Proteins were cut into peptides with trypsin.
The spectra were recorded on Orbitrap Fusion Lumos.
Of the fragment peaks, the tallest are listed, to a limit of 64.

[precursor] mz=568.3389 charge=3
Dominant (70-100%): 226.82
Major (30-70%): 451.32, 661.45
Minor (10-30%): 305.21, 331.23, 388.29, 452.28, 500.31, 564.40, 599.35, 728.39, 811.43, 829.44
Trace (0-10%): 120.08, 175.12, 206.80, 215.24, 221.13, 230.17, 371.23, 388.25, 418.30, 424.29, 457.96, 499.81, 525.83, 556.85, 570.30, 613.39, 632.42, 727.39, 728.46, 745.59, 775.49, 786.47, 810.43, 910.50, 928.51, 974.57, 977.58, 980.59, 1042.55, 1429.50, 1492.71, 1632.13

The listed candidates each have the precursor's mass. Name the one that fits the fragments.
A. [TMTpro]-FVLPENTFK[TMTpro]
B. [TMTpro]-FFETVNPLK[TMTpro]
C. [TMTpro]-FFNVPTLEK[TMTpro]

Option: B; peptide: [TMTpro]-FFETVNPLK[TMTpro]. Matched b and y ions stand at 2 for A, 12 for B and 3 for C.

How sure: 0.99
Peak annotations: [(451.32, "y1"), (564.40, "y2"), (661.45, "y3"), (331.23, "y3^2"), (775.49, "y4"), (388.25, "y4^2"), (452.28, "b1"), (599.35, "b2"), (728.39, "b3"), (829.44, "b4"), (928.51, "b5"), (1042.55, "b6"), (811.43, "b4-H2O"), (910.50, "b5-H2O"), (424.29, "a1"), (120.08, "F immonium"), (305.21, "cleaved tag")]